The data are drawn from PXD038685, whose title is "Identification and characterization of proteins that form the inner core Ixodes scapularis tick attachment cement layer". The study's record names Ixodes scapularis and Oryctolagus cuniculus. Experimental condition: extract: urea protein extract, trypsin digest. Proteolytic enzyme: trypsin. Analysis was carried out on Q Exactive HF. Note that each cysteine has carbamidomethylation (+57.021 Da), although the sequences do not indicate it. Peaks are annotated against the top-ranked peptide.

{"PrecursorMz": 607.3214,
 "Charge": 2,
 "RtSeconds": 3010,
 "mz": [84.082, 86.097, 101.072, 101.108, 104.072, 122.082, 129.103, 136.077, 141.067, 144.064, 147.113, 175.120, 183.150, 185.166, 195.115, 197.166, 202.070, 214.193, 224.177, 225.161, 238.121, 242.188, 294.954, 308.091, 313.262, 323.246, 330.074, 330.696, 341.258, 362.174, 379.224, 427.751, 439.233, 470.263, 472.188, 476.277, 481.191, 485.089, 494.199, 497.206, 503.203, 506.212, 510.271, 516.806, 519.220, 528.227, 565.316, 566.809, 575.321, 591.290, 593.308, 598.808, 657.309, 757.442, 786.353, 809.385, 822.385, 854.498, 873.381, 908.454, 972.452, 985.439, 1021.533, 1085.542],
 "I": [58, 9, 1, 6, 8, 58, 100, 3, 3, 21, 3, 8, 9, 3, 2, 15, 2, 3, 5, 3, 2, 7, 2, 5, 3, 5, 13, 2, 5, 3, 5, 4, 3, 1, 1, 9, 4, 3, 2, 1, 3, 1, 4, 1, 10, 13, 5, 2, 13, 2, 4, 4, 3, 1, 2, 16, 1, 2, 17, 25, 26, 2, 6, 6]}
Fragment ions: 84.082 K-NH3 immonium, 86.097 L/I immonium, 101.108 a(1), 136.077 Y immonium, 175.120 y(1), 214.193 a(2), 224.177 b(2)-H2O, 225.161 b(2)-NH3, 242.188 b(2), 313.262 a(3), 323.246 b(3)-H2O, 341.258 b(3), 439.233 y(3), 510.271 y(4), 575.321 precursor-CH4SO++, 593.308 y(5)-CH4SO, 598.808 precursor-NH3++, 657.309 y(5), 786.353 y(6), 809.385 y(7)-CH4SO, 873.381 y(7), 908.454 y(8)-CH4SO, 972.452 y(8), 1021.533 y(9)-CH4SO, 1085.542 y(9)
Suggested sequence: KIVSEM[Oxidation]AYTR [0.99]
Mods: oxidation on M6
Chemical formula: C52H88N14O17S
Calculated monoisotopic mass: 1212.6173 Da
Precursor mass error: +9.0 ppm
Cleavages seen: 8 of 9
Measured neutral mass: 1212.628 Da
Residues whose order the peaks leave open: Y8-T9